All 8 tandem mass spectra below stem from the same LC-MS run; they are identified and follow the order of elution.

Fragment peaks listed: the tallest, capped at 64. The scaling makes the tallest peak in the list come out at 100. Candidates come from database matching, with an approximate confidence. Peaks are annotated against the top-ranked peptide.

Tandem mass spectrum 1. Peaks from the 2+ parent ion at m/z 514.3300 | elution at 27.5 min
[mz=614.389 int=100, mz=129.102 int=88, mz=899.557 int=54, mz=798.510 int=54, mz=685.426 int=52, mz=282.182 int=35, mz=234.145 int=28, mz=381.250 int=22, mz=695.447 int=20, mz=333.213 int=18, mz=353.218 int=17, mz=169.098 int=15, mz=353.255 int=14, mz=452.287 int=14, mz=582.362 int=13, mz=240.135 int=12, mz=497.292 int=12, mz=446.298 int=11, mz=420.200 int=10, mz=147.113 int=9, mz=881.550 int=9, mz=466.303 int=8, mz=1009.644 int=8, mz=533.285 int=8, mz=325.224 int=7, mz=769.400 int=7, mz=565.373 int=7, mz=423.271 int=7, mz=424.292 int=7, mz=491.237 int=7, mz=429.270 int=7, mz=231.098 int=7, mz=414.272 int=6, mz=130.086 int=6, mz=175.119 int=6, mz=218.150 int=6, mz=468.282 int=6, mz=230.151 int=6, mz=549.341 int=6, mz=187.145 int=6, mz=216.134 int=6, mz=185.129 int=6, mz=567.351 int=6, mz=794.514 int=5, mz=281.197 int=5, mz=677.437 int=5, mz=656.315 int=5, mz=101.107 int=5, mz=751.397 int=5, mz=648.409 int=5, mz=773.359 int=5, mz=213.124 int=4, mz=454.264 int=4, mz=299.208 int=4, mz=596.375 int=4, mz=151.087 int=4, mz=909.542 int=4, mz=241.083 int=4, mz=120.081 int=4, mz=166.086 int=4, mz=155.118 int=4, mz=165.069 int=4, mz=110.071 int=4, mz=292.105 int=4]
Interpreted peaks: 147.113 y1 +K | 234.145 y2 +S | 333.213 y3 +V | 446.298 y4 +L | 614.389 y6 +PA | 685.426 y7 +A | 798.510 y8 +I | 899.557 y9 +T | 230.151 b2 +KT | 414.272 b4 +IA | 582.362 b6 +PA | 695.447 b7 +L | 794.514 b8 +V | 881.550 b9 +S | 129.102 y1-H2O | 130.086 y1-NH3 | 216.134 y2-H2O | 429.270 y4-NH3 | 596.375 y6-H2O | 213.124 b2-NH3 | 325.224 b3-H2O | 677.437 b7-H2O | 101.107 a1 | 169.098 int(AP) | 185.129 int(IA) | 240.135 int(APA) | 282.182 int(IAP) | 353.218 int(IAPA) | 381.250 int(PALV) | 468.282 int(PALVS)
Top candidate: KTIAPALVSK
Estimated probability: 99%
Mods: none | Molecular formula: C47H86N12O13 | Precursor mass error: +1.7 ppm | Explained intensity: 75% | Backbone bonds with an ion: 8 of 9 | Taxon: Homo sapiens

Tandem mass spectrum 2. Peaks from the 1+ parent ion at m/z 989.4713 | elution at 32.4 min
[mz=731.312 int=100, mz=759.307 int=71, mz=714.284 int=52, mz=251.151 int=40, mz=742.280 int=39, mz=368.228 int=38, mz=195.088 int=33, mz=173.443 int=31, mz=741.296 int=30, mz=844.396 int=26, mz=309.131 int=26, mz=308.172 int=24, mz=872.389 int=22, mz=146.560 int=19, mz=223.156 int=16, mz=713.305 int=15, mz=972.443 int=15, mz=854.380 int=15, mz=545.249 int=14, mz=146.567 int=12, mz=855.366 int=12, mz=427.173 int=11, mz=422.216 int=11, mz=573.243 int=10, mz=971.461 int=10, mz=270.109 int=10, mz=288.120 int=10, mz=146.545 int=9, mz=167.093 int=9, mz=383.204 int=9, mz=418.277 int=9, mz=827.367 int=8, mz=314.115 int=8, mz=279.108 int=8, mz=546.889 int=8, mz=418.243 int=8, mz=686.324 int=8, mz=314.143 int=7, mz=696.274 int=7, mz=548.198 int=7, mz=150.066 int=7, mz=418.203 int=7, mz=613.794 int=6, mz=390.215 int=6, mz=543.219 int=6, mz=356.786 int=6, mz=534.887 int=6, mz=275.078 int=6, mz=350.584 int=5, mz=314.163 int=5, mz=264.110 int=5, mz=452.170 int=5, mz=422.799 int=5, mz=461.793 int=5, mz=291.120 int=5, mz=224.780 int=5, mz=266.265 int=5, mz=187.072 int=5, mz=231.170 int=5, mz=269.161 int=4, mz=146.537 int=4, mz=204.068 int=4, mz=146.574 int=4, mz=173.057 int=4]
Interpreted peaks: 231.170 y2 +LV | 368.228 y3 +H | 187.072 b2 +GE | 288.120 b3 +T | 759.307 b7 | 872.389 b8 +L | 548.198 b5-NH3 | 741.296 b7-H2O | 742.280 b7-NH3 | 854.380 b8-H2O | 855.366 b8-NH3 | 731.312 a7 | 844.396 a8 | 971.461 precursor-H2O | 972.443 precursor-NH3 | 308.172 int(GHL) | 309.131 int(NGH) | 422.216 int(NGHL)
Top candidate: GETYNGHLV
Estimated probability: 99%
Mods: none | Molecular formula: C43H64N12O15 | Precursor mass error: +2.6 ppm | Explained intensity: 49% | Backbone bonds with an ion: 5 of 8 | Taxon: Homo sapiens

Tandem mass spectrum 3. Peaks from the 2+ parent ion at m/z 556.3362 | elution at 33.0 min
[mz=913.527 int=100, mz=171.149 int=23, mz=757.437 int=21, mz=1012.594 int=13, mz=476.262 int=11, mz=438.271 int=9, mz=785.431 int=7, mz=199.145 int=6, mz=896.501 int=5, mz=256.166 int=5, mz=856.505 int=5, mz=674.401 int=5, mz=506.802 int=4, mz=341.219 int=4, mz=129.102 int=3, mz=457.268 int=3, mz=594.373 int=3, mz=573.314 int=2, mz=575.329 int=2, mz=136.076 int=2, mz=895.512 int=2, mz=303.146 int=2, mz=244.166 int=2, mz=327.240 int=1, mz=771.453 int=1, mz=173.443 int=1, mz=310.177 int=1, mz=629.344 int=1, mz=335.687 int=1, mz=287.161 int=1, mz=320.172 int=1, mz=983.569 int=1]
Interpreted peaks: 244.166 y2 +PK | 341.219 y3 +P | 438.271 y4 +P | 594.373 y5 +R | 757.437 y6 +Y | 856.505 y7 +V | 913.527 y8 +G | 457.268 y8²⁺ | 1012.594 y9 +V | 506.802 y9²⁺ | 199.145 b2 +VV | 256.166 b3 +G | 674.401 b6 +VYR | 771.453 b7 +P | 129.102 y1-H2O | 896.501 y8-NH3 | 171.149 a2 | 320.172 int(YR) | 476.262 int(GVYR) | 136.076 imm Y
Top candidate: VVGVYRPPPK
Estimated probability: 99%
Mods: none | Molecular formula: C53H86N14O12 | Precursor mass error: +2.6 ppm | Explained intensity: 90% | Backbone bonds with an ion: 8 of 9 | Taxon: Homo sapiens

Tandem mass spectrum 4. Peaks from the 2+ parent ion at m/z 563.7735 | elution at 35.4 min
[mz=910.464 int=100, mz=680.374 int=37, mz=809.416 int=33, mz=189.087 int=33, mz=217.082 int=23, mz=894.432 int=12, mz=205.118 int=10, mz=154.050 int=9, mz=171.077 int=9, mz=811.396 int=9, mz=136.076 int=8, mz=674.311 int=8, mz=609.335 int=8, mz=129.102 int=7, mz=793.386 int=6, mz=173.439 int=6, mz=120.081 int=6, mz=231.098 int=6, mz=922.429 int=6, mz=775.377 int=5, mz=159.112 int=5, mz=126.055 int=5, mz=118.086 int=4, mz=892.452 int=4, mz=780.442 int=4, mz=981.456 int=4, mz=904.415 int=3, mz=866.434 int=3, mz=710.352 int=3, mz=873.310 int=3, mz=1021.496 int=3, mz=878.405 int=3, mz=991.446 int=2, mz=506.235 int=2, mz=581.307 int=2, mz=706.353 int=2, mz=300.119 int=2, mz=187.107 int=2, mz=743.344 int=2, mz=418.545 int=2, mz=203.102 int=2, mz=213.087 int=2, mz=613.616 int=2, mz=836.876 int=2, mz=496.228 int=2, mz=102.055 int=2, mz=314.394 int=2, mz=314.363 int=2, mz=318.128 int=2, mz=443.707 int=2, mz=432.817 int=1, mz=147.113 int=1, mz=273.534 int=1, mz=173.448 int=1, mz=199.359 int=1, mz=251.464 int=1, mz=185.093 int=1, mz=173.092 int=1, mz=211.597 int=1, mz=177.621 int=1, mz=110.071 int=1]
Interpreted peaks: 118.086 y1 +V | 205.118 y2 +S | 609.335 y5 +RFT | 680.374 y6 +A | 809.416 y7 +E | 910.464 y8 +T | 217.082 b2 +SE | 318.128 b3 +T | 674.311 b6 +EAR | 922.429 b8 +FT | 187.107 y2-H2O | 892.452 y8-H2O | 1021.496 y9-H2O | 300.119 b3-H2O | 904.415 b8-H2O | 991.446 b9-H2O | 496.228 b9-H2O²⁺ | 189.087 a2 | 894.432 a8 | 203.102 int(ET-CO) | 213.087 int(ET-H2O) | 231.098 int(ET) | 102.055 imm E | 120.081 imm F
Top candidate: SETEARFTSV
Estimated probability: 99%
Mods: none | Molecular formula: C47H75N13O19 | Precursor mass error: +2.0 ppm | Explained intensity: 72% | Backbone bonds with an ion: 7 of 9 | Taxon: Homo sapiens

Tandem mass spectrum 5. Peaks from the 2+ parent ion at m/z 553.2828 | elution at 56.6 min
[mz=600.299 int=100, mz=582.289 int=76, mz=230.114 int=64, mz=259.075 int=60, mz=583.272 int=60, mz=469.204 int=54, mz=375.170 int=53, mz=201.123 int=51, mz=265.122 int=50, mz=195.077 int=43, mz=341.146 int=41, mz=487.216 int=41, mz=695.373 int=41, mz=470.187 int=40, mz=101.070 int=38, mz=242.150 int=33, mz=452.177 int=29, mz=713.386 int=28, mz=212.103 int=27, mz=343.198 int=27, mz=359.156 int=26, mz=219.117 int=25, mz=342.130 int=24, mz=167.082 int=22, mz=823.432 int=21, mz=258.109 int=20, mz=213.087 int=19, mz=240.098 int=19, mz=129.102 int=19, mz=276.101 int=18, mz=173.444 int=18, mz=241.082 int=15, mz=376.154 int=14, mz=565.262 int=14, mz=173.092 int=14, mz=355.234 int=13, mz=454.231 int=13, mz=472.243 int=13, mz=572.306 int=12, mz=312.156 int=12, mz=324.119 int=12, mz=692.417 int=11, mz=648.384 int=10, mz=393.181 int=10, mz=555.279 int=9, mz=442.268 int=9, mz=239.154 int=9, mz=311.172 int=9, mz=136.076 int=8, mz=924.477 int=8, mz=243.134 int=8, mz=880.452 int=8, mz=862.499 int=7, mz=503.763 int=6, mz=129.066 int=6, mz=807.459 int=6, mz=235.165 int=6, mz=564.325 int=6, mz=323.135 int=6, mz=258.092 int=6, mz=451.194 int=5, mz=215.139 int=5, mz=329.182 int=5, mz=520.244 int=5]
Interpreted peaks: 265.122 y2 +M[+15.9949]V | 393.181 y3 +Q | 258.109 b2 +QE | 359.156 b3 +T | 487.216 b4 +Q | 600.299 b5 +L | 713.386 b6 +I | 201.123 y2-CH4SO | 329.182 y3-CH4SO | 375.170 y3-H2O | 376.154 y3-NH3 | 442.268 y4-CH4SO | 240.098 b2-H2O | 241.082 b2-NH3 | 341.146 b3-H2O | 342.130 b3-NH3 | 469.204 b4-H2O | 470.187 b4-NH3 | 582.289 b5-H2O | 583.272 b5-NH3 | 695.373 b6-H2O | 823.432 b7-H2O | 924.477 b8-CH4SO | 101.070 a1 | 230.114 a2 | 572.306 a5 | 242.150 int(QL) | 276.101 int(QM[+15.9949]) | 343.198 int(TQL) | 355.234 int(QLI) | 472.243 int(ETQL)
Top candidate: QETQLIQM[+15.9949]V
Estimated probability: 99%
Mods: oxidation on M8 | Molecular formula: C46H80N12O17S | Precursor mass error: +2.3 ppm | Explained intensity: 69% | Backbone bonds with an ion: 6 of 8 | Taxon: Homo sapiens

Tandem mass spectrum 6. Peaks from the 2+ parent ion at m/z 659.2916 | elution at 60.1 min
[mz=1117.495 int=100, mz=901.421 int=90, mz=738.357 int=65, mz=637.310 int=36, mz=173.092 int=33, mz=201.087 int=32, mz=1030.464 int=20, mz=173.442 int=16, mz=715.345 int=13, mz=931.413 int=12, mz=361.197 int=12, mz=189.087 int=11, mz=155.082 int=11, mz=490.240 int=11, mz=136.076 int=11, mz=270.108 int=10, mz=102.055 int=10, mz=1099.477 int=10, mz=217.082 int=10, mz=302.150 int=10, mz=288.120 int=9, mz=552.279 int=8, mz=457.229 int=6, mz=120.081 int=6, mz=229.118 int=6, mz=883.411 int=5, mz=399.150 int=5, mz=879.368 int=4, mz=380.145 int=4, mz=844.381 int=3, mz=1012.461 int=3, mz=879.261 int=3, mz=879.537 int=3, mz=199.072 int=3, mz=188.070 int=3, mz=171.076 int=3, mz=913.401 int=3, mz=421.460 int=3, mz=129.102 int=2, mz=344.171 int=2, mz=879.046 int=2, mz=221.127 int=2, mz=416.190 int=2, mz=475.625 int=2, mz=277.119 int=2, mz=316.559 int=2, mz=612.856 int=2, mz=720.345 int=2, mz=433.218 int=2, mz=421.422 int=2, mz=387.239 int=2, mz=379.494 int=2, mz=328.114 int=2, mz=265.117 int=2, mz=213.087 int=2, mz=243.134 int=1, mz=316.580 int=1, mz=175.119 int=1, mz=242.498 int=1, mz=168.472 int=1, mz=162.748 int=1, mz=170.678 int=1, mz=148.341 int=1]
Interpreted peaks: 361.197 y2 +RW | 490.240 y3 +E | 637.310 y4 +F | 738.357 y5 +T | 901.421 y6 +Y | 1030.464 y7 +E | 1117.495 y8 +S | 201.087 b2 +AE | 288.120 b3 +S | 344.171 y2-NH3 | 720.345 y5-H2O | 883.411 y6-H2O | 1012.461 y7-H2O | 1099.477 y8-H2O | 270.108 b3-H2O | 399.150 b4-H2O | 173.092 a2 | 189.087 int(ES-CO) | 199.072 int(ES-H2O) | 217.082 int(ES) | 265.117 int(YT) | 277.119 int(FE) | 380.145 int(SEY) | 433.218 int(FER) | 102.055 imm E | 120.081 imm F | 136.076 imm Y
Top candidate: AESEYTFERW
Estimated probability: 99%
Mods: none | Molecular formula: C60H80N14O20 | Precursor mass error: +1.0 ppm | Explained intensity: 78% | Backbone bonds with an ion: 7 of 9 | Taxon: Homo sapiens

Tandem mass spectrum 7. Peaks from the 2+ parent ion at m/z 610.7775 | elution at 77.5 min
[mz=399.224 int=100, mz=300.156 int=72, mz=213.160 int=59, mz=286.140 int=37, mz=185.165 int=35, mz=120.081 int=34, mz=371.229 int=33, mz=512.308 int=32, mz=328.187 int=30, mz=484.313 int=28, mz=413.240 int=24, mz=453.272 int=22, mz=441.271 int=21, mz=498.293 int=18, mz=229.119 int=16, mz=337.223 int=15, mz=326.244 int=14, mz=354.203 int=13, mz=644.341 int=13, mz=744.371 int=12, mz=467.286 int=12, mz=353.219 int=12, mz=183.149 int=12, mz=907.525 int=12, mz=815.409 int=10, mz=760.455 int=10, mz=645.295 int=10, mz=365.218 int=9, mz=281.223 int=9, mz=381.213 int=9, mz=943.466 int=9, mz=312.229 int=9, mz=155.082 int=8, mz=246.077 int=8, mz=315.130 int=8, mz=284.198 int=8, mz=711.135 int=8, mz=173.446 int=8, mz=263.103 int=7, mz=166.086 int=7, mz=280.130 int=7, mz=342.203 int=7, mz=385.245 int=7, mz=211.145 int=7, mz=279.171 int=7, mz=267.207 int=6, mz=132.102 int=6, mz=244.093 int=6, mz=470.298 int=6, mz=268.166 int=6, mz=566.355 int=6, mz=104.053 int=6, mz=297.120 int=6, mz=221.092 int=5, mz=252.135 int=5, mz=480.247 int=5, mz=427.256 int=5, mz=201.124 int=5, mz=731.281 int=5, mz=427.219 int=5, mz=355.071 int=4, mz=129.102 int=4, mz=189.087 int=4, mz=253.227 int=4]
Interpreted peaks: 166.086 y1 +F | 280.130 y2 +N | 644.341 y6 | 731.281 b7 | 263.103 y2-NH3 | 104.053 imm M | 120.081 imm F
Top candidate: MMNEAPGPINF
Estimated probability: 90%
Mods: none | Molecular formula: C53H81N13O16S2 | Precursor mass error: +3.2 ppm | Explained intensity: 8% | Backbone bonds with an ion: 4 of 10

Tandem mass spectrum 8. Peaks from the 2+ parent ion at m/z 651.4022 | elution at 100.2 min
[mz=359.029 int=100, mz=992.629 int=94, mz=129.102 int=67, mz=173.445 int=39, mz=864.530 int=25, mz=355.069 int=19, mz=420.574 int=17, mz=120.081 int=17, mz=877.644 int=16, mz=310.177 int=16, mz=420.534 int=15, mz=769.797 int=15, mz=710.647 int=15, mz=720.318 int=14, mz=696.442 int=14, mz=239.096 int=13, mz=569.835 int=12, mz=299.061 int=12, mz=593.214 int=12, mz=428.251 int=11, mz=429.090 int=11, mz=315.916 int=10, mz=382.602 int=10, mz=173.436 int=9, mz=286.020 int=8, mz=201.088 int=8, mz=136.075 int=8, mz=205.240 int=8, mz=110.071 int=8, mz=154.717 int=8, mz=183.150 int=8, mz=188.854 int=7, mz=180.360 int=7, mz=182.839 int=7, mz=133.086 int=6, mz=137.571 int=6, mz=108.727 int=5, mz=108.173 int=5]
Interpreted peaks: 310.177 y2 +KY | 201.088 b2 +AE | 696.442 b6 | 864.530 b8 +PA | 992.629 b9 +K | 136.075 imm Y
Top candidate: AEIRIIPAKKY
Estimated probability: 90%
Mods: none | Molecular formula: C61H104N16O15 | Precursor mass error: +2.4 ppm | Explained intensity: 24% | Backbone bonds with an ion: 4 of 10 | Taxon: Homo sapiens

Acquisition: This one is from Homo sapiens. Which protease was used? None; the peptides were measured undigested. MS/MS acquired on Orbitrap Fusion.